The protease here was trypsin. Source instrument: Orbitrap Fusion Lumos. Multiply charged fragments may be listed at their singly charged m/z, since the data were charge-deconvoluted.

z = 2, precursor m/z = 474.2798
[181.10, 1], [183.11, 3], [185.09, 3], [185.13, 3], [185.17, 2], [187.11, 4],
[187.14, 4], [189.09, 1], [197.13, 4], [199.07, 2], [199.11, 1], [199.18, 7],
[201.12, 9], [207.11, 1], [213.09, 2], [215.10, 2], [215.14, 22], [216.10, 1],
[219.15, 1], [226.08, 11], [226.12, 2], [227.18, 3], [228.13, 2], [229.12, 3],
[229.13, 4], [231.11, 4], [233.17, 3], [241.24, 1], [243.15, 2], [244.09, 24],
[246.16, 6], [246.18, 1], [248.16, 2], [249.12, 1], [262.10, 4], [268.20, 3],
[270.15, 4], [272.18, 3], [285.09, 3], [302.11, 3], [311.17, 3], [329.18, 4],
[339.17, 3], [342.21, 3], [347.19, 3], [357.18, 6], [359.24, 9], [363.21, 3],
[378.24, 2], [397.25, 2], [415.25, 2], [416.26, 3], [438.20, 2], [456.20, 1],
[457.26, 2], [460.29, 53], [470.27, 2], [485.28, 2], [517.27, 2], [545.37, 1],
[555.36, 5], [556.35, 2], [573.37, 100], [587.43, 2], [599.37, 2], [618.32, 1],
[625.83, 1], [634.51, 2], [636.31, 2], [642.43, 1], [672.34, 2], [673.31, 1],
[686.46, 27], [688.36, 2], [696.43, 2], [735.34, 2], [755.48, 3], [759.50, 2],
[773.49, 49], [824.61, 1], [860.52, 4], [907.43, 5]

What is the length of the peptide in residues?
9 residues long.

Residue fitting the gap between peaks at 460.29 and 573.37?
The gap comes to 113.08. The residue that fits is leucine or isoleucine (L/I), residue mass 113.08.

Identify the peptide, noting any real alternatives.
SSSILTLAR
Estimated confidence: 0.99

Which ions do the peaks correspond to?
183.11 (int(SI-H2O)) | 185.13 (int(LA)) | 187.14 (int(LT-CO)) | 197.13 (int(LT-H2O)) | 199.18 (int(IL-CO)) | 201.12 (int(SI)) | 215.14 (int(LT)) | 227.18 (int(IL)) | 229.13 (y2-NH3) | 244.09 (b3-H2O) | 246.16 (y2) | 262.10 (b3) | 342.21 (y3-NH3) | 357.18 (b4-H2O) | 359.24 (y3) | 378.24 (y7-H2O++) | 415.25 (int(SILT)) | 460.29 (y4) | 470.27 (b5-H2O) | 555.36 (y5-H2O) | 556.35 (y5-NH3) | 573.37 (y5) | 686.46 (y6) | 755.48 (y7-H2O) | 773.49 (y7) | 860.52 (y8)

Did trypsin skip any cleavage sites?
There are none.